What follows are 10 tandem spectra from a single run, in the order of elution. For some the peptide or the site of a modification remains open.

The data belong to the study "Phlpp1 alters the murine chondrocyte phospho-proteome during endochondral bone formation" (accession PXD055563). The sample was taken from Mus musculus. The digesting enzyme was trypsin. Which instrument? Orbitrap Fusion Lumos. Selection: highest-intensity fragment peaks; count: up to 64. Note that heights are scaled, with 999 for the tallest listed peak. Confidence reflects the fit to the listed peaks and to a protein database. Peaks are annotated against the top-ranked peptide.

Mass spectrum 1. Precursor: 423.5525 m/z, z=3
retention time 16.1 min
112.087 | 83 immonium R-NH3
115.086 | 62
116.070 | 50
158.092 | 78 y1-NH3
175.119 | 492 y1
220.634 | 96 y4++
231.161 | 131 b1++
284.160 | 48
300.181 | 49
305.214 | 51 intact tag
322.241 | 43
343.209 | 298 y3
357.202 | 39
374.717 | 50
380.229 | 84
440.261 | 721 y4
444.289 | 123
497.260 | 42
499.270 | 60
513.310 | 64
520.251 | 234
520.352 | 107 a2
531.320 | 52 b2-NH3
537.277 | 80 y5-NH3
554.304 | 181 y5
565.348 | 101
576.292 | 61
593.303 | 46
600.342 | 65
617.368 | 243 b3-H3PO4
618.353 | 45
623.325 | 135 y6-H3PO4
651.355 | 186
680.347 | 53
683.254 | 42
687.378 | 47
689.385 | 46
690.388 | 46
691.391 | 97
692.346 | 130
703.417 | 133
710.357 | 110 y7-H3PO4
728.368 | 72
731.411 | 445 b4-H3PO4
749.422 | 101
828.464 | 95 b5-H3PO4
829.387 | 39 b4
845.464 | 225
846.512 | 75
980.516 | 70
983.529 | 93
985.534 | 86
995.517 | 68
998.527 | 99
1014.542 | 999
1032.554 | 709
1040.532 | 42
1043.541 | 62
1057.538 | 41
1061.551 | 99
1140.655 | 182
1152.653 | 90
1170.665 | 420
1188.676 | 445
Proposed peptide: (tmtpro)-RSS(ph)NPPAR
ID confidence: 90%
Competing matches: (tmtpro)-RS(ph)SNPPAR 5%
The site of the modification is ambiguous.

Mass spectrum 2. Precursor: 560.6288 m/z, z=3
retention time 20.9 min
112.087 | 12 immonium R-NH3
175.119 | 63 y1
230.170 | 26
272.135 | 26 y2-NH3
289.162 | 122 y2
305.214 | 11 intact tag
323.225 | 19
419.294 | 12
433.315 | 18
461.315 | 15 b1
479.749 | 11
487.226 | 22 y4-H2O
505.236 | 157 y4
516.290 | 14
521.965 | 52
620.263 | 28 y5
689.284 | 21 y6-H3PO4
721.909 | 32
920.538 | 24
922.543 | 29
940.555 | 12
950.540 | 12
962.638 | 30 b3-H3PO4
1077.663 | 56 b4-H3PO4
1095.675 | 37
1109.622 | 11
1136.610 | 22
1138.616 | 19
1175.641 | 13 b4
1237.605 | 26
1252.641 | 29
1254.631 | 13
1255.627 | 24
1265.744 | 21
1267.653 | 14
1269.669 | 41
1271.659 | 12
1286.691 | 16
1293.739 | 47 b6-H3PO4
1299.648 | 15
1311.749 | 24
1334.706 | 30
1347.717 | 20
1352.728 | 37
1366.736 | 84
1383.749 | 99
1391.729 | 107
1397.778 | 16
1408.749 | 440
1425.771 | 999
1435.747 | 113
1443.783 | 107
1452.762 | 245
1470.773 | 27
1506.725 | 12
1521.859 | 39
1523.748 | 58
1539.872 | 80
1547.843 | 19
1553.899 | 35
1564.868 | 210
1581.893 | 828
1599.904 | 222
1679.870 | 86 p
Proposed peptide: (tmtpro)-RK(tmtpro)S(ph)DSENR
ID confidence: 90%

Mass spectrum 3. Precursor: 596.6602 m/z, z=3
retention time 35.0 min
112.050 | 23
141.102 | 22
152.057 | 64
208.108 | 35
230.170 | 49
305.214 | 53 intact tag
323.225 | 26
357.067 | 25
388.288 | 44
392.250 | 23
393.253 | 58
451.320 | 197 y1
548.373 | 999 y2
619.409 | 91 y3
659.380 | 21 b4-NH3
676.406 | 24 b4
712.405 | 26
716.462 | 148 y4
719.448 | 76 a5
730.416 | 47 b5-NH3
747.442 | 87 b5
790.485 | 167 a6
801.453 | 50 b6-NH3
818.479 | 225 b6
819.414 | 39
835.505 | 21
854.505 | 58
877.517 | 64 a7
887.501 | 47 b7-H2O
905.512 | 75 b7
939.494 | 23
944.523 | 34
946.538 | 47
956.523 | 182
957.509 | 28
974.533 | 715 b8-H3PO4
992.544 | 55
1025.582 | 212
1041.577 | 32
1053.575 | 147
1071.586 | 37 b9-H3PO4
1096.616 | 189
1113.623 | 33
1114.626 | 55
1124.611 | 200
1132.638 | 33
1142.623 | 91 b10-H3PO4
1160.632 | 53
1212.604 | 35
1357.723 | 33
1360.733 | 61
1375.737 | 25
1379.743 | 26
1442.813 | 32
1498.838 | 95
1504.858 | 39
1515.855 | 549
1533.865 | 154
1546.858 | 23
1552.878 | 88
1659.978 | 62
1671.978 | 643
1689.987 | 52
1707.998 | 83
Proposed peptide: (tmtpro)-RGASAASS(ph)PAPK(tmtpro)
ID confidence: 98%

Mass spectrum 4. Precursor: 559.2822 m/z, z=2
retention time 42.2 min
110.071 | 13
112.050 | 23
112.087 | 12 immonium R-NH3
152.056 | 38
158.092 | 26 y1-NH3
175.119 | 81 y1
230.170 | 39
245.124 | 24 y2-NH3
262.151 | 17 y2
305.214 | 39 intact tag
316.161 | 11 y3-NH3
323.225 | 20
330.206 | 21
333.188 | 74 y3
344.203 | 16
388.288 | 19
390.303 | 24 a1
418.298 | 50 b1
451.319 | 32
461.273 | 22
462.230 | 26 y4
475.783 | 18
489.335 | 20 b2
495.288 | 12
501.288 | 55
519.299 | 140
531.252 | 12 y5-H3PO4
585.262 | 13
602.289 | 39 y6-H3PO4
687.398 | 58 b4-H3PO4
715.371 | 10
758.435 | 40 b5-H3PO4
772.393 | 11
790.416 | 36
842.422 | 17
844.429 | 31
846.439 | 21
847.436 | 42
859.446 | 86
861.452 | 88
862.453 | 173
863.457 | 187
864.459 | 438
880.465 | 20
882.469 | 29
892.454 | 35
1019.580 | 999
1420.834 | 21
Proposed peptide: (tmtpro)-IAS(ph)EASR
ID confidence: 95%

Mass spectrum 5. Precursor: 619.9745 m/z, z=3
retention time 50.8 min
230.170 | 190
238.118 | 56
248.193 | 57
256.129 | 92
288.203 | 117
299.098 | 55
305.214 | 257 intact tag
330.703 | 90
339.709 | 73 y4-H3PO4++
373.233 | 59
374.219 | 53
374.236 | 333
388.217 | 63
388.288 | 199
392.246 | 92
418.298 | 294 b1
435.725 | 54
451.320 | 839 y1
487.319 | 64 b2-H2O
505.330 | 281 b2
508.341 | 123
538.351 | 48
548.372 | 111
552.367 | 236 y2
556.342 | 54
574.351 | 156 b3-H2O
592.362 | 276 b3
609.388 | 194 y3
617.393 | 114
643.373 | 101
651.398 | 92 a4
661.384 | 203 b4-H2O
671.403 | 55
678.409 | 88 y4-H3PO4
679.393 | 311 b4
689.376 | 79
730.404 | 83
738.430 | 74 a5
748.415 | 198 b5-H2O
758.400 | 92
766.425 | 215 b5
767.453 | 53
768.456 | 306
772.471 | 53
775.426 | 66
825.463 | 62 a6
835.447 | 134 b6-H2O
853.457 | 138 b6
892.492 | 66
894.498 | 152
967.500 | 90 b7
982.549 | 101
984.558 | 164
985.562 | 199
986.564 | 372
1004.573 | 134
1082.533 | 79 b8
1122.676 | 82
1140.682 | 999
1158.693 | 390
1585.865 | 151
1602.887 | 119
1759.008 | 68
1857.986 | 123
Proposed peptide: (tmtpro)-LSSSSSNDS(ph)GTK(tmtpro)
ID confidence: 99%

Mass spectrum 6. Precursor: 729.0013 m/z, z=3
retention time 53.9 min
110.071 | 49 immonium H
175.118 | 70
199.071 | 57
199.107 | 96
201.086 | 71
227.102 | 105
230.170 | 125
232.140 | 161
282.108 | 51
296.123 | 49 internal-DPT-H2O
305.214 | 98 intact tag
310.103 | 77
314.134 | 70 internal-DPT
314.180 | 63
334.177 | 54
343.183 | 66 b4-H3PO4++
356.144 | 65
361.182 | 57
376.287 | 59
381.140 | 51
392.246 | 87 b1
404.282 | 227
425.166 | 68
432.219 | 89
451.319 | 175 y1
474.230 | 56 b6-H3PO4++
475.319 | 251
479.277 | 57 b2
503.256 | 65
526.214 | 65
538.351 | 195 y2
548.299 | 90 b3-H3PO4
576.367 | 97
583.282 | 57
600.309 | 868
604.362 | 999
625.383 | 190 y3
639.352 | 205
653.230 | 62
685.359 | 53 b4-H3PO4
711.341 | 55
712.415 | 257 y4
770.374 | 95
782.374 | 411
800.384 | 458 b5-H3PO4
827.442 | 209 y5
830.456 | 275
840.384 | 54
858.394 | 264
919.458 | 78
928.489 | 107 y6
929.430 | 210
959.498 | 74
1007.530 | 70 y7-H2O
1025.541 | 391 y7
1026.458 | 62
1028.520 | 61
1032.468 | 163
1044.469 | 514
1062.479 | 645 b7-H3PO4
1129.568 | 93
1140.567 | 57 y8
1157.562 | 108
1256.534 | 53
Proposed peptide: (tmtpro)-SSS(ph)HDFDPTDSSSK(tmtpro)
ID confidence: 95%

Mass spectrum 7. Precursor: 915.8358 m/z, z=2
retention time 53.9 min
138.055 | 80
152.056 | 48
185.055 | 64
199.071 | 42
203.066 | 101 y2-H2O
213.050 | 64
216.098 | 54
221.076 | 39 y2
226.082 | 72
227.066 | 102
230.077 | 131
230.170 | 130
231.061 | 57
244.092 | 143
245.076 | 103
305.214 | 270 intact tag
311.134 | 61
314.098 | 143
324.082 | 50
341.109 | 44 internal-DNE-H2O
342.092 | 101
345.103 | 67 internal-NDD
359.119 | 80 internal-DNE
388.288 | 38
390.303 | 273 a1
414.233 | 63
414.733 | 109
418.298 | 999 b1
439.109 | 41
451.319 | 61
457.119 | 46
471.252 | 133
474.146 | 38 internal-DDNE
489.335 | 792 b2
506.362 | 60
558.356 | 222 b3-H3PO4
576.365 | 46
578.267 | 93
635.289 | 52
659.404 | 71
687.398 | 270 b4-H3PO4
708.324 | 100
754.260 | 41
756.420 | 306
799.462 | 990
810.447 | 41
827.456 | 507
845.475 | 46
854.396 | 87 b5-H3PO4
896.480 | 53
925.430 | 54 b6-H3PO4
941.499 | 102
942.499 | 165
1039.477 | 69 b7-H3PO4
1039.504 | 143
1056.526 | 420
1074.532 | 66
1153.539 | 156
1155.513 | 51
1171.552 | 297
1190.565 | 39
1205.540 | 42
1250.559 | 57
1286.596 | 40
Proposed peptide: (tmtpro)-LAS(ph)ES(ph)ANDDNEDS
ID confidence: 85%
Competing matches: (tmtpro)-LAS(ph)ESANDDNEDS(ph) 10%
The site of the modification is ambiguous.

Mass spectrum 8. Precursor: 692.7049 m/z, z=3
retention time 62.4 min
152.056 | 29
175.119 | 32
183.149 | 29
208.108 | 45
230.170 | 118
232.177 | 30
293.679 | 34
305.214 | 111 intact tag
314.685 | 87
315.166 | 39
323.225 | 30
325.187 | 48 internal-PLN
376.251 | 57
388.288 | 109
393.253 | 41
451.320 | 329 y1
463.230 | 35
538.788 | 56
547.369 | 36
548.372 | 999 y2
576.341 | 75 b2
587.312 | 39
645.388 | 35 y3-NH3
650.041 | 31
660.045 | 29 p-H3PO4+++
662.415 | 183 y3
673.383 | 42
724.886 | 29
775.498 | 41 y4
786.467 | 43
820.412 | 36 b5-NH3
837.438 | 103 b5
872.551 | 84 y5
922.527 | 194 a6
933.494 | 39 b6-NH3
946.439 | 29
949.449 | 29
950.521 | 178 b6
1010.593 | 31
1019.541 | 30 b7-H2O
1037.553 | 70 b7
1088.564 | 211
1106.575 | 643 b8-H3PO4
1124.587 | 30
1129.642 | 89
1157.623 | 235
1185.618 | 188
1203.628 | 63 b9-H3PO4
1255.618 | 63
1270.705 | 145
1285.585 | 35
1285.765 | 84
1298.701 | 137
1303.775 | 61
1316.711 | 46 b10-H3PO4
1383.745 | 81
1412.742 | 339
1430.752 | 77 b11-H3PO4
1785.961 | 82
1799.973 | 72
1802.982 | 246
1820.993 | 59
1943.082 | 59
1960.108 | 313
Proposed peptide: (tmtpro)-RDSSSLSS(ph)PLNPK(tmtpro)
ID confidence: 98%

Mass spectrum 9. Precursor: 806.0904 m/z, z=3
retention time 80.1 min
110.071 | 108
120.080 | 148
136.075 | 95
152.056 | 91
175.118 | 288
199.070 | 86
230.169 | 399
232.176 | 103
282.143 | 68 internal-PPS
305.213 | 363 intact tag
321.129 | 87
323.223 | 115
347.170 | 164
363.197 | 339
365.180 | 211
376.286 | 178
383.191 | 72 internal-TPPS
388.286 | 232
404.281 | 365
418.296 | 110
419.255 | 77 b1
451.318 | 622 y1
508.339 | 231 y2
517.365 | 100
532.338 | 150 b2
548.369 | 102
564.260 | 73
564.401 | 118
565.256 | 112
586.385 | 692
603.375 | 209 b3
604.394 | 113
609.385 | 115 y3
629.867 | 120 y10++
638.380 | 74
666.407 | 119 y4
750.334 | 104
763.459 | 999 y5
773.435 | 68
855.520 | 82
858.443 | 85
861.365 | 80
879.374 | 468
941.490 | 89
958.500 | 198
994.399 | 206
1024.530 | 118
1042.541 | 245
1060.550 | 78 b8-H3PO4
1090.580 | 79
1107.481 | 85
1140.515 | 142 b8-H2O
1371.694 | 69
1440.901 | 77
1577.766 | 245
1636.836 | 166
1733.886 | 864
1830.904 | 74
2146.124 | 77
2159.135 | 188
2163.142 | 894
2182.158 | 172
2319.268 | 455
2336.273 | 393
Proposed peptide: (tmtpro)-NLAT(ph)SADTPPSTIPGTGK(tmtpro)
ID confidence: 45%
Competing matches: (tmtpro)-NLATS(ph)ADTPPSTIPGTGK(tmtpro) 35%; (tmtpro)-NLATSADT(ph)PPSTIPGTGK(tmtpro) 15%
The site of the modification is ambiguous.

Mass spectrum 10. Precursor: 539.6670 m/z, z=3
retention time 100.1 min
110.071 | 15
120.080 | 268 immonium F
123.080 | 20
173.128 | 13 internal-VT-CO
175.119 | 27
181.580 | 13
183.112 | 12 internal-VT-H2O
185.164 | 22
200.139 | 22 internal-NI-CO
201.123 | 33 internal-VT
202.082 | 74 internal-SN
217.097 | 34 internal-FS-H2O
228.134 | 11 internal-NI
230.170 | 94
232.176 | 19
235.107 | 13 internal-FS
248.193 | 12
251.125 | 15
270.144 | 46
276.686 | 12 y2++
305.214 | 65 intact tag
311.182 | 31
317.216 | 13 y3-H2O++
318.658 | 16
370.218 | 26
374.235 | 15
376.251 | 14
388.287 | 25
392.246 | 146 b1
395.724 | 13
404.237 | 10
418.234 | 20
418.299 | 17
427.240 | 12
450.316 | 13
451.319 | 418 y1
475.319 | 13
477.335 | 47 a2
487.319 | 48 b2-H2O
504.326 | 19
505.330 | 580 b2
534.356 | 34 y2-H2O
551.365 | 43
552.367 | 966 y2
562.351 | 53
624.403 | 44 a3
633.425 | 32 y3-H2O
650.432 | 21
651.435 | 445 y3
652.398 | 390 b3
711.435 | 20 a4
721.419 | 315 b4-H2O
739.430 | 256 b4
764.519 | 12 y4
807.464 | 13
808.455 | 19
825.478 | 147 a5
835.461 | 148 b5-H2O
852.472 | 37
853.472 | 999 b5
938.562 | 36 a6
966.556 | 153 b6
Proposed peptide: (tmtpro)-SLFSNIVTK(tmtpro)
ID confidence: 99%